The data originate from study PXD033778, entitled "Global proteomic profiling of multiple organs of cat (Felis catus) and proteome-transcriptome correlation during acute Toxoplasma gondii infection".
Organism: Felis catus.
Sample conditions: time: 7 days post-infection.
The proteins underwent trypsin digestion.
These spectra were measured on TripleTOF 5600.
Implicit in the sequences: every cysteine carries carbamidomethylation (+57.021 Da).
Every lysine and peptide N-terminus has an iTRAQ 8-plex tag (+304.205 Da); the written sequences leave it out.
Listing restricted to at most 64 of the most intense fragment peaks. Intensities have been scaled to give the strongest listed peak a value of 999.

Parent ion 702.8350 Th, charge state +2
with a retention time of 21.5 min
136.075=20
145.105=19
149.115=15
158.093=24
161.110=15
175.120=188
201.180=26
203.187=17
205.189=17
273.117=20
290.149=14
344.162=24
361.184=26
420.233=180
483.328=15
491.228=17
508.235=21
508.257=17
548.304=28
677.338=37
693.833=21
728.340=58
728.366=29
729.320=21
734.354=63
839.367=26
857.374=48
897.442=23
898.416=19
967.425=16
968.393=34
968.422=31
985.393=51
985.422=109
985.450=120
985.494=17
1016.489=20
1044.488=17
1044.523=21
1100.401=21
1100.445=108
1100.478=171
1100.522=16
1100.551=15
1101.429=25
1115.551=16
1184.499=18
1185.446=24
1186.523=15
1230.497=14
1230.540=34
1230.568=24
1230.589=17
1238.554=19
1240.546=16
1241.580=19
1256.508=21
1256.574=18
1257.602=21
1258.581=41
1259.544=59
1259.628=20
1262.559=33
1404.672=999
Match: DQEGYFADR - almost certain
Formula: C54[13C]7H89N16[15N]O21; Monoisotopic mass: 1403.6624 Da; Bond coverage: 8 of 8; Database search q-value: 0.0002; From protein: Annexin (ANXA13, A0ABI7YC11); Species: Felis catus; Neutral mass: 1403.655 Da; Order not shown by the fragments: none
Peaks accounted for: 136.075 -> imm Y; 158.093 -> y1-NH3; 175.120 -> y1; 273.117 -> y2-NH3; 290.149 -> y2; 344.162 -> y3-NH3; 361.184 -> y3; 420.233 -> b1; 491.228 -> y4-NH3; 508.257 -> y4; 548.304 -> b2; 677.338 -> b3; 693.833 -> precursor-H2O++; 728.340 -> y6; 734.354 -> b4; 839.367 -> y7-H2O; 857.374 -> y7; 897.442 -> b5; 967.425 -> y8-H2O; 968.422 -> y8-NH3; 985.450 -> y8; 1044.488 -> b6; 1115.551 -> b7; 1230.568 -> b8; 1404.672 -> precursor